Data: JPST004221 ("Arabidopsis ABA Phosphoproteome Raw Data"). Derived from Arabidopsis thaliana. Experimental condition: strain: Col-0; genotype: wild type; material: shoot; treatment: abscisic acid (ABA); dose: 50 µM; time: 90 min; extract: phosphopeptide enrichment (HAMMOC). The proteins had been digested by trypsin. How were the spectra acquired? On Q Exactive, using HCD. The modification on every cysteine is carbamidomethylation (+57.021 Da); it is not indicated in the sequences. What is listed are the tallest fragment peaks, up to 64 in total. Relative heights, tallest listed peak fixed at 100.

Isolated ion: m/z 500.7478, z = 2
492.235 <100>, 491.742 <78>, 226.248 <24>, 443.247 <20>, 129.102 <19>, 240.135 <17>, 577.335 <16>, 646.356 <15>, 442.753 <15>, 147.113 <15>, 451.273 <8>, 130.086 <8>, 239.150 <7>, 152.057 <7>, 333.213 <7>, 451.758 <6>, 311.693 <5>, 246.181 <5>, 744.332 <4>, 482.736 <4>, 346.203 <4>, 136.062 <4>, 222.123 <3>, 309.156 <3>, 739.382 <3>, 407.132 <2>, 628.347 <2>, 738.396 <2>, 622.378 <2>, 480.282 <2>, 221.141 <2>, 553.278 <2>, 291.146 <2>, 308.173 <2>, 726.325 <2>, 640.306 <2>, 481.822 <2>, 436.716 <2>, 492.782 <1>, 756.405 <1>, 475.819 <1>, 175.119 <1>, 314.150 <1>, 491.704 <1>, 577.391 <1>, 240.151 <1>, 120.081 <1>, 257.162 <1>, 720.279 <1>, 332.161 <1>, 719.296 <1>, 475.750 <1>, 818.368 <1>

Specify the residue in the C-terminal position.
K, lysine.

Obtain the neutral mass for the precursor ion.
999.481 Da = 2 × (m/z − 1.00728).

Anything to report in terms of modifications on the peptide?
Yes. Modification entry: phosphorylation on S3.

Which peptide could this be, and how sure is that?
1) QKS(+79.97)PFSVK (99%)

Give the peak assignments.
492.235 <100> precursor-NH3++, 491.742 <78> precursor-H2O++, 226.248 <24> ?, 443.247 <20> ?, 129.102 <19> y(1)-H2O, 240.135 <17> b(2)-NH3, 577.335 <16> y(5), 646.356 <15> y(6)-H3PO4, 442.753 <15> ?, 147.113 <15> y(1), 451.273 <8> ?, 130.086 <8> y(1)-NH3, 239.150 <7> b(2)-H2O, 152.057 <7> ?, 333.213 <7> y(3), 451.758 <6> precursor-H3PO4++, 311.693 <5> ?, 246.181 <5> y(2), 744.332 <4> y(6), 482.736 <4> ?, 346.203 <4> ?, 136.062 <4> ?, 222.123 <3> ?, 309.156 <3> ?, 739.382 <3> ?, 407.132 <2> b(3)-NH3, 628.347 <2> ?, 738.396 <2> ?, 622.378 <2> ?, 480.282 <2> y(4), 221.141 <2> ?, 553.278 <2> ?, 291.146 <2> ?, 308.173 <2> ?, 726.325 <2> y(6)-H2O, 640.306 <2> ?, 481.822 <2> ?, 436.716 <2> y(7)++, 492.782 <1> ?, 756.405 <1> b(7)-H3PO4, 475.819 <1> ?, 175.119 <1> ?, 314.150 <1> internal-PFS-H2O, 491.704 <1> ?, 577.391 <1> ?, 240.151 <1> b(2)-H2O M+1, 120.081 <1> imm(F), 257.162 <1> b(2), 720.279 <1> ?, 332.161 <1> internal-PFS, 719.296 <1> ?, 475.750 <1> ?, 818.368 <1> ?

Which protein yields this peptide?
Pyridoxal 5'-phosphate synthase subunit PDX1.1 (PDX11, O80448), residues 20 to 27; it is shared, with other genes numbering 3.

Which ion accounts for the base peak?
At m/z 492.235: precursor-NH3++, corresponding to the whole peptide after loss of ammonia.

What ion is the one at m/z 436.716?
mz=436.716; ion=y(7)++; description=the last 7 residues (KSPFSVK), charge 2+